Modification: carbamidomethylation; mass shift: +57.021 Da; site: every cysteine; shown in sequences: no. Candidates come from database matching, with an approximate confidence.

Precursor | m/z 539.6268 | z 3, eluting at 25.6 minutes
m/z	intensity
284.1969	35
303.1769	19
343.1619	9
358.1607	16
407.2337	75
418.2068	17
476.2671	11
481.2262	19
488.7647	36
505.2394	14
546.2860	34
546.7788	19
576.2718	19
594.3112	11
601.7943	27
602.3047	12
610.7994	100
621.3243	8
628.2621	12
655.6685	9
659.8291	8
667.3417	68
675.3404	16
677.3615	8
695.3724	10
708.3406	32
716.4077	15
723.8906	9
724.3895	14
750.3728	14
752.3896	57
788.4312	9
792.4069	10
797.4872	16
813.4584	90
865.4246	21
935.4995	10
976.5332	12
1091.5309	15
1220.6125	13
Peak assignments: 303.18 -> y3 +AGR; 418.21 -> y4 +D; 716.41 -> y7 +GLK; 813.46 -> y8 +P; 407.23 -> y8^2; 976.53 -> y9 +Y; 488.76 -> y9^2; 1091.53 -> y10 +D; 546.29 -> y10^2; 1220.61 -> y11 +E; 610.80 -> y11^2; 667.34 -> y12^2 +I; 723.89 -> y13^2 +L; 752.39 -> y14^2 +G; 284.20 -> b3 +LGL; 601.79 -> y11-18^2; 358.16 -> int IED; 724.39 -> y13^2 iso1
Proposed peptides: {"LGLIEDYPGLKDAGR": 0.99}
Modifications: none
Molecular formula: C72H117N19O23
Share of listed intensity explained: 69%
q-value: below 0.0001
Organism: Myxococcus xanthus
Measured neutral mass: 1615.859 Da

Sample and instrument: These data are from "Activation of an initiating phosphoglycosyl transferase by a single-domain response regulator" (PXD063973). The specimen is from Myxococcus xanthus DK 1622. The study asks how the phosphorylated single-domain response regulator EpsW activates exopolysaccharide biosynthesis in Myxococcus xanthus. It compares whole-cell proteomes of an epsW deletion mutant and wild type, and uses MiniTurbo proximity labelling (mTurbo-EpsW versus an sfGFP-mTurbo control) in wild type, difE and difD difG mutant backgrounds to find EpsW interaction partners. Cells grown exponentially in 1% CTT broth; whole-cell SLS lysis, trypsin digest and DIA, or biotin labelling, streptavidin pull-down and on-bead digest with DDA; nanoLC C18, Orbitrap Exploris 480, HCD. The digesting enzyme was trypsin. How were the spectra acquired? On Orbitrap Exploris 480, using HCD.